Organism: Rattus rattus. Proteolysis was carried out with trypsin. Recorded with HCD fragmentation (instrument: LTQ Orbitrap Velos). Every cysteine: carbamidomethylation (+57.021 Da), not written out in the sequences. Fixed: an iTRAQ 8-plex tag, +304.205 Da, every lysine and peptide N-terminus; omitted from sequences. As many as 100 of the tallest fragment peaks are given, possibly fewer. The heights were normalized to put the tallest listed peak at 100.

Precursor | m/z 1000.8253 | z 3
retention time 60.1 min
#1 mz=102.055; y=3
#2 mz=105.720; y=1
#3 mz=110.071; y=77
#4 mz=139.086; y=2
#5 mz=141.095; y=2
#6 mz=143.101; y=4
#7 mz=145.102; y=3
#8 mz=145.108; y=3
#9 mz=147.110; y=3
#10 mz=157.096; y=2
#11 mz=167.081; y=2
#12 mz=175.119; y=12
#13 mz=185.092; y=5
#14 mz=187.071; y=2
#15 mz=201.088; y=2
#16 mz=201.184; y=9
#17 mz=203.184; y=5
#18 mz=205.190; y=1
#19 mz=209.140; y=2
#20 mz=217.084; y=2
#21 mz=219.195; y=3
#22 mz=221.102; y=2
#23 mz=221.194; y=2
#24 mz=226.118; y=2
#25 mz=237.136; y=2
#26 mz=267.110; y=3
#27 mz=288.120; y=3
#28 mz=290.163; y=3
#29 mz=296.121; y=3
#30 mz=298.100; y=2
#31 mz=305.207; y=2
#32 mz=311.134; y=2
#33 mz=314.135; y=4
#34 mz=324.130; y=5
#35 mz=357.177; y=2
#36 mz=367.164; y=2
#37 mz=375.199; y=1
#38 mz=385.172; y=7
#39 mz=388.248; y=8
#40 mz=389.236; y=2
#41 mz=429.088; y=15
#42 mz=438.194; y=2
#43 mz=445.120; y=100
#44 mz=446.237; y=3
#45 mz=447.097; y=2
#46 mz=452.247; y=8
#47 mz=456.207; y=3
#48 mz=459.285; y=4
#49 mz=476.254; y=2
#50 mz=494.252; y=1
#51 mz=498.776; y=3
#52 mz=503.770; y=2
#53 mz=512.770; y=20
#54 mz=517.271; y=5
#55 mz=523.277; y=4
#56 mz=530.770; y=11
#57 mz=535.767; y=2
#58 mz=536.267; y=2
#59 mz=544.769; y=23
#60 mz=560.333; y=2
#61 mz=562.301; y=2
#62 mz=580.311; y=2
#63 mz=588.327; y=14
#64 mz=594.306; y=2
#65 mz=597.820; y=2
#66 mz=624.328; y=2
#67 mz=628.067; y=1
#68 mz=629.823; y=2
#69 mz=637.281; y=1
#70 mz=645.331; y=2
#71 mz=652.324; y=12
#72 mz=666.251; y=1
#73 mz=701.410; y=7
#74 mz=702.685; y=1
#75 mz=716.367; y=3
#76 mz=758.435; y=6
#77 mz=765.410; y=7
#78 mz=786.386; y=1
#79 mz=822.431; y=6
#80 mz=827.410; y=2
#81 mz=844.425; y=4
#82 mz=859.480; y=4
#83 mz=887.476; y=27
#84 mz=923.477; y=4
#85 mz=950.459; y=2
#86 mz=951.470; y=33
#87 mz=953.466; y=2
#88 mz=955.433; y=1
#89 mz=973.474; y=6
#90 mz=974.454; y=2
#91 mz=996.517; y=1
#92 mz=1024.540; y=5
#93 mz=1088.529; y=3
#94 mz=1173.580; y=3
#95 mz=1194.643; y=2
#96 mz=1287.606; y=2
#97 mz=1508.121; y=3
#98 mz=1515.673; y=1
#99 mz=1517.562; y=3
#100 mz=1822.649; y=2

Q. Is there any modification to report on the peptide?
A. Modified: yes (oxidation on M1).

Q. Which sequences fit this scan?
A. M[Oxidation]AEIGEHVAPSEAANSLEQAQAAAER (confidence 0.99)

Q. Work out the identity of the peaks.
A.
ion	m/z
imm E	102.055
imm H	110.071
y1	175.119
int. SEA	288.120
int. PSE-H2O	296.121
intact tag	305.207
int. PSE	314.135
int. GEH	324.130
y3	375.199
int. APSE	385.172
y4	446.237
b1	452.247
int. PSEAA	456.207
b2-CH4SO	459.285
y5	517.271
b2	523.277
b7-H2O 2+	535.767
b7-H2O 2+ M+1	536.267
b7 2+	544.769
b3-CH4SO	588.327
b8 2+	594.306
a3	624.328
b9 2+	629.823
y6	645.331
b3	652.324
b4-CH4SO	701.410
y7	716.367
b5-CH4SO	758.435
b4	765.410
b12 2+	786.386
b5	822.431
y8-NH3	827.410
y8	844.425
b6-CH4SO	887.476
a6	923.477
b6	951.470
y9	973.474
b7-CH4SO	1024.540
b7	1088.529
y11	1173.580
b9-CH4SO	1194.643
y12	1287.606

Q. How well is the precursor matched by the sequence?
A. Error -0.7 ppm vs. calculated m/z 1000.8260.

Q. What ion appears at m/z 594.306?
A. The ion b8 2+ accounts for m/z 594.306: the first 8 residues (MAEIGEHV), charge 2+.

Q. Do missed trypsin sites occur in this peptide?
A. None present.

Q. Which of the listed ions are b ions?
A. b1, b2, b3, b4, b5, b6, b7, b8, b9 and b12.